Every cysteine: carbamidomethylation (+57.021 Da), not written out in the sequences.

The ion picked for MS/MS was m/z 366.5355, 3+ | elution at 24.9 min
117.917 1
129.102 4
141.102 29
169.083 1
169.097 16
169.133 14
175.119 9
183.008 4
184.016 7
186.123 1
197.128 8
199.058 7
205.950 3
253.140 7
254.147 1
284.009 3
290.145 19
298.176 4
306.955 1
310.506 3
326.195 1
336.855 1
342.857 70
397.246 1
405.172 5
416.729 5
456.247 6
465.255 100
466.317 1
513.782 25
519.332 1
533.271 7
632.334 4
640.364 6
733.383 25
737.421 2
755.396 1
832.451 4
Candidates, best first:
1. APPVTVKDDR | 99%
Mods: none; Formula: C47H80N14O16; Matched intensity: 88%; Cleavages seen: 9 of 9
Annotated peaks: 175.12: y1, 290.15: y2, 405.17: y3, 533.27: y4, 632.33: y5, 733.38: y6, 832.45: y7, 416.73: y7++, 465.26: y8++, 310.51: y8+++, 513.78: y9++, 342.86: y9+++, 169.10: b2, 456.25: y8-H2O++, 141.10: a2, 169.13: int PV-CO, 197.13: int PV, 298.18: int PVT, 397.25: int PVTV, 640.36: int PVTVKD

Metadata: The analysed material came from Homo sapiens. Acquired with HCD fragmentation.